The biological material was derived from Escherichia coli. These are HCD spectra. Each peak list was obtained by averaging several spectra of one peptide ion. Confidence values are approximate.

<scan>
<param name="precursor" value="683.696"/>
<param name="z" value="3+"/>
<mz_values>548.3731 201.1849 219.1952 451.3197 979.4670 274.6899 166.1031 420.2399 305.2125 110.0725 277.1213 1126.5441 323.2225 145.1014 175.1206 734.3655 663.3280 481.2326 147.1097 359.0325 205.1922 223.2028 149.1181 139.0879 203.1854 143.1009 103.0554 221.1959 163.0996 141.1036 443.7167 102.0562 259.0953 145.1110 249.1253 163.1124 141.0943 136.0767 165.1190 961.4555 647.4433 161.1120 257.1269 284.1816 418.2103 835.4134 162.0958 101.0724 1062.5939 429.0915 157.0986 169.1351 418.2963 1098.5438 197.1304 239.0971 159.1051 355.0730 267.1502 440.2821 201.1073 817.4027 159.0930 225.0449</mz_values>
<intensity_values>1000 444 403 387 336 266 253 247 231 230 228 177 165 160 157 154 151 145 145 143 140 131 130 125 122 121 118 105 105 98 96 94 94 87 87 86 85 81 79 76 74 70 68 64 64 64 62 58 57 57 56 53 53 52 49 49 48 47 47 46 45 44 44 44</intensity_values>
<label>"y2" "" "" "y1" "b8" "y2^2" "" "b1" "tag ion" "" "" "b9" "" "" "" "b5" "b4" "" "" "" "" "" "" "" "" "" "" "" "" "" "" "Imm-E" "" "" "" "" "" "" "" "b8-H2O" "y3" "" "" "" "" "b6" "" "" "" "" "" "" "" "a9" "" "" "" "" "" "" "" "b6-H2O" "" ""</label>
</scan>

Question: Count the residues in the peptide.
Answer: It contains 14 residues.

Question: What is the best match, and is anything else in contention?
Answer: (itraq8)-N(deam)GGEATSGFFEVPK(itraq8), 99%